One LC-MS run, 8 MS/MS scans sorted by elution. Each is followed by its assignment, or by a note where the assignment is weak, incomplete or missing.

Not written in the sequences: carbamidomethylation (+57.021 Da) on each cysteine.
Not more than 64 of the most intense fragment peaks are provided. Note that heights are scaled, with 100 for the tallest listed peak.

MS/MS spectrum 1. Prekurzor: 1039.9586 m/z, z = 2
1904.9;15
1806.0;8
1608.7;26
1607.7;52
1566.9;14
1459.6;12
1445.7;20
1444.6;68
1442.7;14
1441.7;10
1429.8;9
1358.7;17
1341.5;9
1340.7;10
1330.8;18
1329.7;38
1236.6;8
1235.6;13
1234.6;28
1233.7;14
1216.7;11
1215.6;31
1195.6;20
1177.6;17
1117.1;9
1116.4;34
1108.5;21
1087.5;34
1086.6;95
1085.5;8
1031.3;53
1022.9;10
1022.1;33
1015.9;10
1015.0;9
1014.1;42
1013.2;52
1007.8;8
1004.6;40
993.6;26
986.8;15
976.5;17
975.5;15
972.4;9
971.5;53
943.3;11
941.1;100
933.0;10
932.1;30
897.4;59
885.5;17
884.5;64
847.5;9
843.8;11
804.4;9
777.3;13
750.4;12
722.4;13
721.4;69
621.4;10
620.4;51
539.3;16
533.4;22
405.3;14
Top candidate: VVSWYDNEN(deam)SYTSQMVR (0.99)
PTMs: deamidation on N9; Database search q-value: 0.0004; Precursor neutral mass: 2077.903 Da; Order not shown by the fragments: M15-V16
Fragment annotation:
m/z 405.3: y(3)
m/z 533.4: y(4)
m/z 620.4: y(5)
m/z 621.4: y(5) isotope
m/z 721.4: y(6)
m/z 750.4: b(6)
m/z 804.4: y(13)^2
m/z 847.5: b(7)-NH3
m/z 884.5: y(7)
m/z 885.5: y(7) isotope
m/z 897.4: y(14)^2
m/z 932.1: y(15)-H2O^2
m/z 941.1: y(15)^2
m/z 971.5: y(8)
m/z 972.4: y(8) isotope
m/z 975.5: b(8)-H2O
m/z 976.5: b(8)-NH3
m/z 993.6: b(8)
m/z 1031.3: precursor-H2O^2
m/z 1086.6: y(9)
m/z 1087.5: y(9) isotope
m/z 1108.5: b(9)
m/z 1177.6: b(10)-H2O
m/z 1195.6: b(10)
m/z 1215.6: y(10)
m/z 1216.7: y(10) isotope
m/z 1329.7: y(11)
m/z 1330.8: y(11) isotope
m/z 1358.7: b(11)
m/z 1441.7: b(12)-H2O
m/z 1442.7: b(12)-NH3
m/z 1444.6: y(12)
m/z 1445.7: y(12) isotope
m/z 1459.6: b(12)
m/z 1607.7: y(13)
m/z 1608.7: y(13) isotope
m/z 1904.9: b(16)

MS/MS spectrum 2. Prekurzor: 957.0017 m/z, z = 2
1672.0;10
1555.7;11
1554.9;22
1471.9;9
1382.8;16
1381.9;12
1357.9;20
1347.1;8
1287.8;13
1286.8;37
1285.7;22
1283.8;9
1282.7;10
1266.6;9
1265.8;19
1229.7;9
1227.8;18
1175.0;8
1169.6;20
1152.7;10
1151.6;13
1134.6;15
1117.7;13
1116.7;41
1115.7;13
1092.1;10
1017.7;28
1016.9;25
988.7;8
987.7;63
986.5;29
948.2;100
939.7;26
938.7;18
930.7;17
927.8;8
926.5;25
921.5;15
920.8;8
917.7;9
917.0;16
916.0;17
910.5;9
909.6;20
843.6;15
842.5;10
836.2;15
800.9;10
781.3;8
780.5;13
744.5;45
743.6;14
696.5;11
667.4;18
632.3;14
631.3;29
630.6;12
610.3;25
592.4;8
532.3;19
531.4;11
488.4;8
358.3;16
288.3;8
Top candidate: QIAENAGLEGSVIVN(deam)ELR (0.85)
PTMs: deamidation on N15; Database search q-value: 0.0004; Precursor neutral mass: 1911.989 Da; Order not shown by the fragments: Q1-I2, N15-E16, L17-R18
Fragment annotation:
m/z 288.3: y(2)
m/z 532.3: y(4)
m/z 610.3: b(6)-NH3
m/z 631.3: y(5)
m/z 632.3: y(5) isotope
m/z 667.4: b(7)-NH3
m/z 744.5: y(6)
m/z 780.5: b(8)-NH3
m/z 800.9: y(15)^2
m/z 843.6: y(7)
m/z 909.6: b(9)-NH3
m/z 910.5: b(9)-NH3 isotope
m/z 926.5: b(9)
m/z 930.7: y(8)
m/z 948.2: precursor-H2O^2
m/z 987.7: y(9)
m/z 988.7: y(9) isotope
m/z 1116.7: y(10)
m/z 1117.7: y(10) isotope
m/z 1151.6: b(12)-H2O
m/z 1169.6: b(12)
m/z 1229.7: y(11)
m/z 1265.8: b(13)-NH3
m/z 1266.6: b(13)-NH3 isotope
m/z 1282.7: b(13)
m/z 1283.8: b(13) isotope
m/z 1286.8: y(12)
m/z 1287.8: y(12) isotope
m/z 1357.9: y(13)
m/z 1381.9: b(14)
m/z 1471.9: y(14)
m/z 1672.0: y(16)

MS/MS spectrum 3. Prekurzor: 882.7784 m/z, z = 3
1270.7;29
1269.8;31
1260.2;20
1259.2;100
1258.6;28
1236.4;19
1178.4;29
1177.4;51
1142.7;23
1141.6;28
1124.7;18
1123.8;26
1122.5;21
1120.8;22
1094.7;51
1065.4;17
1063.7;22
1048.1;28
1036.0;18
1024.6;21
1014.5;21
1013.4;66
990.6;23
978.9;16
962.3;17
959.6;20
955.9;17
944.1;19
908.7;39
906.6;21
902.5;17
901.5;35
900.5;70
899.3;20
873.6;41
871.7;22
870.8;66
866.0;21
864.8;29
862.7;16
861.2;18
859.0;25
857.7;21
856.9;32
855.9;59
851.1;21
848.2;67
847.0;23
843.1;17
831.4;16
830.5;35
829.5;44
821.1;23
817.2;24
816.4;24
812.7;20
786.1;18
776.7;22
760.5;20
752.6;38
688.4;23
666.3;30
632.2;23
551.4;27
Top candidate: KYDITNLYNHLQQIAYDNYVR with an M+2 precursor (0.55) / KYDITNLYN(deam)HLQQIAYDNYVR with an M+1 precursor (0.30) / KYDITNLYNHLQ(deam)QIAYDNYVR with an M+1 precursor (0.05)
Precursor neutral mass: 2645.313 Da (M+2 peak)
Fragment annotation under the best match:
m/z 551.4: y(4)
m/z 666.3: y(5)
m/z 688.4: b(11)^2
m/z 752.6: b(12)^2
m/z 760.5: y(12)^2
m/z 816.4: b(13)^2
m/z 829.5: y(6)
m/z 899.3: y(14)^2
m/z 900.5: y(7)
m/z 901.5: y(7) isotope
m/z 908.7: b(15)^2
m/z 955.9: y(15)^2
m/z 1013.4: y(8)
m/z 1014.5: y(8) isotope
m/z 1141.6: y(9)
m/z 1142.7: y(9) isotope
m/z 1177.4: y(19)^2
m/z 1258.6: y(20)^2
m/z 1269.8: y(10)
m/z 1270.7: y(10) isotope

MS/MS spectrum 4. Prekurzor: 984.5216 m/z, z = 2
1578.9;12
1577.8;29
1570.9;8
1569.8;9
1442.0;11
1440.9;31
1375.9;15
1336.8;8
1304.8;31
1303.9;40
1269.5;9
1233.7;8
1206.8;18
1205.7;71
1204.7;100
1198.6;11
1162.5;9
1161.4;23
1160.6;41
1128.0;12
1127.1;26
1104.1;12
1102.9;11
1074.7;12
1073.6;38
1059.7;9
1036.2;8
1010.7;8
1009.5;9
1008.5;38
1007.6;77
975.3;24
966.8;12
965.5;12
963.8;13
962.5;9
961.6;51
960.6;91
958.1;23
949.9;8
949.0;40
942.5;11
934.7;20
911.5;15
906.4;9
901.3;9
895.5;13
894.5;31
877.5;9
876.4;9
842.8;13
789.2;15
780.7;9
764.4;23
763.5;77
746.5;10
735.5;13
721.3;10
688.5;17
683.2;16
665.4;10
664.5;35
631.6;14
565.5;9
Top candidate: VNALEHVMIPEMLETIK with an M+1 precursor (0.99)
PTMs: none; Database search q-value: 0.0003; Precursor neutral mass: 1967.029 Da (M+1 peak); Order not shown by the fragments: N2-L4, P10-E11, M12-K17
Fragment annotation:
m/z 664.5: b(6)
m/z 665.4: b(6) isotope
m/z 735.5: a(7)
m/z 746.5: b(7)-NH3
m/z 763.5: b(7)
m/z 764.4: b(7) isotope
m/z 894.5: b(8)
m/z 895.5: b(8) isotope
m/z 934.7: y(16)^2
m/z 960.6: y(8)
m/z 961.6: y(8) isotope
m/z 975.3: precursor-H2O^2
m/z 1007.6: b(9)
m/z 1008.5: b(9) isotope
m/z 1073.6: y(9)
m/z 1074.7: y(9) isotope
m/z 1204.7: y(10)
m/z 1205.7: y(10) isotope
m/z 1233.7: b(11)
m/z 1303.9: y(11)
m/z 1304.8: y(11) isotope
m/z 1440.9: y(12)
m/z 1442.0: y(12) isotope
m/z 1569.8: y(13)
m/z 1570.9: y(13) isotope

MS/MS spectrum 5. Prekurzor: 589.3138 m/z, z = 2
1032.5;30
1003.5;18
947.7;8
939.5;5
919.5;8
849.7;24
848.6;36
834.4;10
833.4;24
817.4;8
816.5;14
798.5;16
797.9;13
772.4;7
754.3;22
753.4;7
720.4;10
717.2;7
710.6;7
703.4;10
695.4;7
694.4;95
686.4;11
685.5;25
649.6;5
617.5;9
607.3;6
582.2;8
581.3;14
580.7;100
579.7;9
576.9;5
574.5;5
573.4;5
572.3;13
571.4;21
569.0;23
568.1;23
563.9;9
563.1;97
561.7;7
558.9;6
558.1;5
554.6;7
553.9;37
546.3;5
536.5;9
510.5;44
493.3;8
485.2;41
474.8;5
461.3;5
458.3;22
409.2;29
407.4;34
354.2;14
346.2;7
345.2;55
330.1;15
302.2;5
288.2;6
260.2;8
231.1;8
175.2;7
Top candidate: N(deam)DVYNLLGIR (0.95)
PTMs: deamidation on N1; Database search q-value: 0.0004; Precursor neutral mass: 1176.613 Da; Order not shown by the fragments: N1-D2
Fragment annotation:
m/z 175.2: y(1)
m/z 231.1: b(2)
m/z 288.2: y(2)
m/z 302.2: a(3)
m/z 330.1: b(3)
m/z 345.2: y(3)
m/z 458.3: y(4)
m/z 493.3: b(4)
m/z 571.4: y(5)
m/z 580.7: precursor-H2O^2
m/z 607.3: b(5)
m/z 685.5: y(6)
m/z 686.4: y(6) isotope
m/z 703.4: b(6)-NH3
m/z 720.4: b(6)
m/z 816.5: b(7)-NH3
m/z 817.4: b(7)-NH3 isotope
m/z 833.4: b(7)
m/z 834.4: b(7) isotope
m/z 848.6: y(7)
m/z 849.7: y(7) isotope
m/z 947.7: y(8)
m/z 1003.5: b(9)

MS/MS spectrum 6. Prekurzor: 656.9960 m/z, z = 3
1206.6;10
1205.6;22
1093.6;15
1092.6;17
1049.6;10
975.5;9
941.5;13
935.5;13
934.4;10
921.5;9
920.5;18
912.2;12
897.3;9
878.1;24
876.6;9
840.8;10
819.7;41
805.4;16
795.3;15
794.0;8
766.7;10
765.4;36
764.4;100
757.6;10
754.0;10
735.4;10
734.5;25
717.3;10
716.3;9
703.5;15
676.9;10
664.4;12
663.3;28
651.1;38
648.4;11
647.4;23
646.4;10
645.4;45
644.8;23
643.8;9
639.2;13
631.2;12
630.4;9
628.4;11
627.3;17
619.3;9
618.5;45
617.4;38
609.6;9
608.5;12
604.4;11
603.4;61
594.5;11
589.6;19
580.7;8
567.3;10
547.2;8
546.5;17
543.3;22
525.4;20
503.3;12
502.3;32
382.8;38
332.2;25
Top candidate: VDFTTVAWDGIFN(deam)GLNAK (0.95)
PTMs: deamidation on N13; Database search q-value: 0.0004; Precursor neutral mass: 1967.966 Da; Order not shown by the fragments: F3-T5, D9-G10, G14-L15
Fragment annotation:
m/z 332.2: y(3)
m/z 382.8: y(7)^2
m/z 502.3: y(5)
m/z 503.3: y(5) isotope
m/z 525.4: y(10)^2
m/z 594.5: b(11)-H2O^2
m/z 603.4: b(11)^2
m/z 617.4: y(6)
m/z 618.5: y(11)^2
m/z 651.1: precursor-H2O^3
m/z 663.3: b(6)
m/z 664.4: b(6) isotope
m/z 676.9: b(12)^2
m/z 703.5: y(13)^2
m/z 734.5: b(13)^2 or b(7)
m/z 754.0: y(14)^2 or b(14)-H2O^2
m/z 764.4: y(7)
m/z 765.4: y(7) isotope
m/z 819.7: b(15)^2
m/z 876.6: b(16)^2
m/z 878.1: y(16)^2
m/z 912.2: b(17)^2
m/z 920.5: b(8)
m/z 921.5: b(8) isotope
m/z 935.5: y(17)^2
m/z 1049.6: y(10)
m/z 1092.6: b(10)
m/z 1093.6: b(10) isotope
m/z 1205.6: b(11)
m/z 1206.6: b(11) isotope

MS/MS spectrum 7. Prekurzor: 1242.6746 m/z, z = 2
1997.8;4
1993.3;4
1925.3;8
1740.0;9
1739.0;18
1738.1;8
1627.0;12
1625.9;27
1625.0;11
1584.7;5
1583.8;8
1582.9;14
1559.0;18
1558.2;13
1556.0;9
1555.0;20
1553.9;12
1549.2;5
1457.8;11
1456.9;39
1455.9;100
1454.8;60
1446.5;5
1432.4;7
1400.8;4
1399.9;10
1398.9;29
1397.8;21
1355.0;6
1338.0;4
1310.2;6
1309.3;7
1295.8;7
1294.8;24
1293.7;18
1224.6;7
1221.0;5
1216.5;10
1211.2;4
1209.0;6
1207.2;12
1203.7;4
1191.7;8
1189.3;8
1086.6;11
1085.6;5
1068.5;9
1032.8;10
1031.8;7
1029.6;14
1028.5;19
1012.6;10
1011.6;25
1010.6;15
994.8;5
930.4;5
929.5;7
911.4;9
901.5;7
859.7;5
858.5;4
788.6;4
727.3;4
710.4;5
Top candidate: TEDNVSVLAVGPLTN(deam)IALALQTDK with an M+1 precursor (0.60) / TEDNVSVLAVGPLTNIALALQTDK with an M+2 precursor (0.30)
Precursor neutral mass: 2483.335 Da (M+1 peak)
Fragment annotation under the best match:
m/z 727.3: b(7)-H2O
m/z 788.6: y(7)
m/z 858.5: b(8)
m/z 859.7: y(8)
m/z 901.5: a(9)
m/z 911.4: b(9)-H2O
m/z 929.5: b(9)
m/z 930.4: b(9) isotope
m/z 1010.6: b(10)-H2O
m/z 1011.6: b(10)-NH3
m/z 1012.6: b(10)-NH3 isotope
m/z 1028.5: b(10)
m/z 1029.6: b(10) isotope
m/z 1068.5: b(11)-NH3
m/z 1085.6: b(11)
m/z 1191.7: y(23)^2
m/z 1398.9: y(13)
m/z 1399.9: y(13) isotope
m/z 1455.9: y(14)
m/z 1456.9: y(14) isotope
m/z 1555.0: y(15)
m/z 1556.0: y(15) isotope
m/z 1625.0: b(16)
m/z 1625.9: y(16)
m/z 1627.0: y(16) isotope
m/z 1739.0: y(17)
m/z 1740.0: y(17) isotope
m/z 1925.3: y(19)
m/z 1993.3: b(20)

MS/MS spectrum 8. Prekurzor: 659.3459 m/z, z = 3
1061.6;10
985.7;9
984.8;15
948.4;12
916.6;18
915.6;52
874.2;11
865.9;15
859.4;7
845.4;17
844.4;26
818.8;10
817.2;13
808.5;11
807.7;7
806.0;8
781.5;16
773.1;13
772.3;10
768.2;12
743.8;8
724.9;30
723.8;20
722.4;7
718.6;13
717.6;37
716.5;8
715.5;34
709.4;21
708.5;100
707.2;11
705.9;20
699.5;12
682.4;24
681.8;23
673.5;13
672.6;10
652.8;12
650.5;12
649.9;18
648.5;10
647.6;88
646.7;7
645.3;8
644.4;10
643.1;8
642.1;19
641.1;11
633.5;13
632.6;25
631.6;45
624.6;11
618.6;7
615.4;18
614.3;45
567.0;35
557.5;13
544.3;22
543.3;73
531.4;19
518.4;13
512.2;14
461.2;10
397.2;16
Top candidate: ETLAN(deam)YLAAIAETAPEAVK (0.98)
PTMs: deamidation on N5; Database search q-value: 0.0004; Precursor neutral mass: 1975.016 Da; Order not shown by the fragments: E1-L3, Y6-A9, P15-A17
Fragment annotation:
m/z 397.2: b(4)-H2O
m/z 531.4: b(10)^2
m/z 543.3: y(5)
m/z 544.3: y(5) isotope
m/z 567.0: b(11)^2
m/z 614.3: y(6)
m/z 615.4: y(6) isotope
m/z 631.6: b(12)^2
m/z 681.8: b(13)^2
m/z 708.5: b(14)-H2O^2
m/z 715.5: y(7)
m/z 716.5: y(7) isotope
m/z 717.6: b(14)^2
m/z 723.8: y(14)^2
m/z 781.5: y(15)^2
m/z 817.2: y(16)^2
m/z 844.4: y(8)
m/z 845.4: y(8) isotope
m/z 859.4: b(8)-H2O
m/z 865.9: b(17)^2
m/z 915.6: b(18)^2
m/z 948.4: b(9)
m/z 1061.6: b(10)

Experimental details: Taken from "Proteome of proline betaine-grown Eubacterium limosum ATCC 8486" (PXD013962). This sample is of Eubacterium limosum origin. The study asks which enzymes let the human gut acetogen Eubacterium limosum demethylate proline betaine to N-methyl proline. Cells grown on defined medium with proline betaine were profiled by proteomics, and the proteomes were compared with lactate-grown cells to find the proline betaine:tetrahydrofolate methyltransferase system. Protease for the digest: trypsin. Spectrometer: Orbitrap Fusion. Fragment masses are of low resolution, good to about 0.5 m/z.